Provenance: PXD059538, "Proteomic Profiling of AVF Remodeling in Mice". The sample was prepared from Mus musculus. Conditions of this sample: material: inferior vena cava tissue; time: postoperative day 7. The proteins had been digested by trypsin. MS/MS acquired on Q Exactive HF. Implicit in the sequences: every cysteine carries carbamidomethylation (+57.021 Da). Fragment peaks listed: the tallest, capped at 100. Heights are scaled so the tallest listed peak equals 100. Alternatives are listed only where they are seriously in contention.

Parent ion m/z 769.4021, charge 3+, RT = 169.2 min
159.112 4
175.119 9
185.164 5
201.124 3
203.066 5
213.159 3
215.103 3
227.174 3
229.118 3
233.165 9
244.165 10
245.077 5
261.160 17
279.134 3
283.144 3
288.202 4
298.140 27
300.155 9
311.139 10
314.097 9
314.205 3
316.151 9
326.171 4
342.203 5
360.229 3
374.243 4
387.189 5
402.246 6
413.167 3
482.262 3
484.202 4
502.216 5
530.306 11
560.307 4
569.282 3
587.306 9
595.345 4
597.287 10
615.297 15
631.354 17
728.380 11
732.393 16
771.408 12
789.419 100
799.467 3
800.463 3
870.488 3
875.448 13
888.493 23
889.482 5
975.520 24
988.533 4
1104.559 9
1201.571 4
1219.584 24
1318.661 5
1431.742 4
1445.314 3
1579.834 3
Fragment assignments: y1 (175.119); int. LV-CO (185.164); int. SL (201.124); b2 (203.066); int. LV (213.159); int. VD (215.103); int. LI (227.174); int. DL (229.118); int. IF-CO (233.165); int. DE (245.077); int. IF (261.160); y2 (288.202); b3-H2O (298.140); int. LAD (300.155); b3 (316.151); int. DLI (342.203); int. FLV (360.229); int. LIF (374.243); b4 (387.189); y3 (402.246); b5-H2O (484.202); b5 (502.216); y4 (530.306); a6 (587.306); b6-H2O (597.287); b6 (615.297); y5 (631.354); b7 (728.380); y6 (732.393); y7-H2O (771.408); y7 (789.419); y8-H2O (870.488); b8 (875.448); y8 (888.493); y9 (975.520); b9 (988.533); y10 (1104.559); y11-H2O (1201.571); y11 (1219.584); y12 (1318.661); y13 (1431.742)
Top candidate: DSLADLIFLVDESVGTTQNLR (99%)
Modifications: none; Backbone bonds with an ion: 19 of 20; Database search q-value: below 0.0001; Taxon: Mus musculus; Observed mass: 2305.184 Da